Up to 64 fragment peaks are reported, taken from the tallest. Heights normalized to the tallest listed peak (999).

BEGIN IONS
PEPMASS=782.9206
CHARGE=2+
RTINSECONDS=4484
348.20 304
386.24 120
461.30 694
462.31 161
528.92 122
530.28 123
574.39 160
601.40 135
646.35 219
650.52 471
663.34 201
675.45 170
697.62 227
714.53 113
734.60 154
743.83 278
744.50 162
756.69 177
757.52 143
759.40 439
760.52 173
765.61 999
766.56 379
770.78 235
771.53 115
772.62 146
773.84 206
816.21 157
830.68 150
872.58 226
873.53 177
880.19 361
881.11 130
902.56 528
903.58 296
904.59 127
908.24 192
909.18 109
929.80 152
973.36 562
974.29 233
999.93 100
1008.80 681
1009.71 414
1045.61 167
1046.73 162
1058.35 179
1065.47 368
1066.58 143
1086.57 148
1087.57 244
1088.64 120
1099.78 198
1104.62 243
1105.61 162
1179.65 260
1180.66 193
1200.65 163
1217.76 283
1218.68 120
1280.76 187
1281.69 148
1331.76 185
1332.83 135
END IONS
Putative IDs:
#1 GNLTNYINTILNSK [very high]
Error: +0.6 ppm | Cleavages seen: 10 of 13 | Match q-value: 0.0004 | Measured neutral mass: 1563.827 Da
Explained peaks: 348.20 [y3], 386.24 [b4], 461.30 [y4], 462.31 [y4 isotope], 574.39 [y5], 646.35 [b6-17], 663.34 [b6], 675.45 [y6], 697.62 [y12^2], 759.40 [b7-17], 760.52 [b7-17 isotope], 773.84 [prec-18^2], 902.56 [y8], 903.58 [y8 isotope], 1065.47 [y9], 1066.58 [y9 isotope], 1086.57 [b10-18], 1087.57 [b10-17], 1088.64 [b10-17 isotope], 1104.62 [b10], 1105.61 [b10 isotope], 1179.65 [y10], 1180.66 [y10 isotope], 1200.65 [b11-17], 1217.76 [b11], 1218.68 [b11 isotope], 1280.76 [y11], 1281.69 [y11 isotope], 1331.76 [b12], 1332.83 [b12 isotope]

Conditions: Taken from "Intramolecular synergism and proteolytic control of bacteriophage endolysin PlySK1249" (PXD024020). The study's record names Streptococcus agalactiae FSL S3-026 and Streptococcus dysgalactiae subsp. equisimilis SK1249. Digestion was done with trypsin. Fragment m/z values are accurate only to about 0.5.